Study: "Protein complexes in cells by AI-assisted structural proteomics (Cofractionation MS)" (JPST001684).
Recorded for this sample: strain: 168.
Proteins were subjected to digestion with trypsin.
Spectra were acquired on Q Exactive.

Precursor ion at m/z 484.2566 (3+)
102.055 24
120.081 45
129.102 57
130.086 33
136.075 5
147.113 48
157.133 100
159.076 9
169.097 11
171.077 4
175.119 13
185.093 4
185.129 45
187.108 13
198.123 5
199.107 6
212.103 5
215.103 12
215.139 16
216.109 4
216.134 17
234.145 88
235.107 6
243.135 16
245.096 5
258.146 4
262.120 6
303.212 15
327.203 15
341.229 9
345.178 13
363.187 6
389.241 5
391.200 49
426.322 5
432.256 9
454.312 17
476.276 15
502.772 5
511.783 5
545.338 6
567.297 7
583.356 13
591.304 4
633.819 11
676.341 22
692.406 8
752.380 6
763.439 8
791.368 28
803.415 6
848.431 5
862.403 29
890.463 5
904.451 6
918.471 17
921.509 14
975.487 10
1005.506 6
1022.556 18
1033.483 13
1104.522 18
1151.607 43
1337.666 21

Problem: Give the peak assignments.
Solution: 147.113 -> y1 +K, 234.145 -> y2 +S, 363.187 -> y3 +E, 476.276 -> y4 +L, 591.304 -> y5 +D, 848.431 -> y8 +GSL, 502.772 -> y9^2 +R, 1151.607 -> y10 +F, 633.819 -> y11^2 +D, 1337.666 -> y12 +A, 185.129 -> b2 +LA, 975.487 -> b9, 129.102 -> y1-H2O, 130.086 -> y1-NH3, 216.134 -> y2-H2O, 345.178 -> y3-H2O, 567.297 -> y10-H2O^2, 157.133 -> a2, 215.139 -> internal-LE-CO, 243.135 -> internal-LE, 258.146 -> internal-GSL, 102.055 -> immonium E, 120.081 -> immonium F

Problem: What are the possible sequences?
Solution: LADFRGSLDLESK 99%

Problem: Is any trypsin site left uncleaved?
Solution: Cleavage did not occur after R5; the total is 1.